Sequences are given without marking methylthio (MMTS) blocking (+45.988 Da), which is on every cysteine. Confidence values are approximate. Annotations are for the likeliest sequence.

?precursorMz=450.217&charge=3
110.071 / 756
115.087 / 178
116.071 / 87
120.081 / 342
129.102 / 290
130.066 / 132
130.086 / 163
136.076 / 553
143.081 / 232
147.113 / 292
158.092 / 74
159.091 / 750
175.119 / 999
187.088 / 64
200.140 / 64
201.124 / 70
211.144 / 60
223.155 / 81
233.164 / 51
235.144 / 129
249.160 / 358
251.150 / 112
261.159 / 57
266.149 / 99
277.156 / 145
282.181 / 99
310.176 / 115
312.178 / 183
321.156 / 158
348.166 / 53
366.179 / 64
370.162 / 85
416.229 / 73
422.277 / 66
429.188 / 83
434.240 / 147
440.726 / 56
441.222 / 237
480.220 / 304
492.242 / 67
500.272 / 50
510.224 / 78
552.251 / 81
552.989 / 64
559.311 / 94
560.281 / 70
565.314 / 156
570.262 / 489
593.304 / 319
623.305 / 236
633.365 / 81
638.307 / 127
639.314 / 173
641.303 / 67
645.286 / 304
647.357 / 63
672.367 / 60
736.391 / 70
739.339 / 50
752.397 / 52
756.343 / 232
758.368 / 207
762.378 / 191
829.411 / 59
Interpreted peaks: 110.07 = H immonium, 158.09 = y1-NH3, 159.09 = W immonium, 175.12 = y1, 223.16 = a2, 251.15 = b2, 312.18 = y2, 348.17 = b3-H2O, 366.18 = b3, 370.16 = y5-NH3²⁺, 441.22 = y3, 480.22 = b4, 492.24 = y7²⁺, 552.25 = y4-H2O, 565.31 = a5, 570.26 = y4, 593.30 = b5, 756.34 = y5
Sequence: HLDNLWEEHR
P(correct): 99%
Modified residues: none | Chemical formula: C59H85N19O18 | Intensity explained: 45% | Bonds covered: 8 of 9 | Stretches of unproven order: H1-L2

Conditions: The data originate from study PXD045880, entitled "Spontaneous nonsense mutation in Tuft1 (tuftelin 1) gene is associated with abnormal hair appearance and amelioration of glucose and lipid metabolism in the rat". Biological source: Rattus norvegicus. Conditions of this sample: strain: BXH6 recombinant inbred; material: liver; genotype: wild type. The proteins were cleaved with trypsin. Measured on Orbitrap Exploris 480 (HCD).